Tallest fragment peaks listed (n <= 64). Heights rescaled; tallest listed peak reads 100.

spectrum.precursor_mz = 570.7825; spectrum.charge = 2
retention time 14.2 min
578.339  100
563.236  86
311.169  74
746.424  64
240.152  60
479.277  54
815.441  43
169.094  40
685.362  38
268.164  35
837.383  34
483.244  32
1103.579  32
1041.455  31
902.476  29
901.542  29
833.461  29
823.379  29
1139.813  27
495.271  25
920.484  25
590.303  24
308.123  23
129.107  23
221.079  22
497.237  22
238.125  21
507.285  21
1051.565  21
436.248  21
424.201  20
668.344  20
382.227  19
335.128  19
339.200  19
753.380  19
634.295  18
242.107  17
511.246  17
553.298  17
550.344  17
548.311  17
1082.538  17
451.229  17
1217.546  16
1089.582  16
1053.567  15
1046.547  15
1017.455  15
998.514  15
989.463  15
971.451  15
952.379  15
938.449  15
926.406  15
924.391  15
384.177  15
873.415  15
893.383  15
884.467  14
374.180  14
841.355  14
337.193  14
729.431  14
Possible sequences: {"APVPAAAPASSSD": 0.98}
Modified residues: none
Chemical formula: C48H77N13O19
Monoisotopic mass: 1139.5459 Da
Mass error: +4.0 ppm
Backbone bonds with an ion: 8 of 12
Species: Homo sapiens
Precursor neutral mass: 1139.550 Da
Residues whose order the peaks leave open: A1-P2, P4-A5, P8-A9, S12-D13
Interpreted peaks: 221.079 is y2, 563.236 is y6, 169.094 is b2, 268.164 is b3, 436.248 is b5, 507.285 is b6, 578.339 is b7, 746.424 is b9, 833.461 is b10, 920.484 is b11, 815.441 is b10-H2O, 902.476 is b11-H2O

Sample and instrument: Species of origin: Homo sapiens. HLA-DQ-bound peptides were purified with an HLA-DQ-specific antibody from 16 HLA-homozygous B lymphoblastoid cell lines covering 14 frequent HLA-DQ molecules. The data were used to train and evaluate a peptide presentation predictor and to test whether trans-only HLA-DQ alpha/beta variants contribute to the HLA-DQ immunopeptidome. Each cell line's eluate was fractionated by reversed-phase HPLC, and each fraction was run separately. Recorded for this sample: run type: fraction series; strain: IHW09043; material: HLA-homozygous B lymphoblastoid cells; medium: RPMI with 15% fetal bovine serum and sodium pyruvate; extract: HLA-DQ-bound peptides (SPVL3 antibody affinity eluate); fraction: RP-HPLC fraction 14. Peptides analyzed as is, no protease digest. Instrument used: TripleTOF 5600.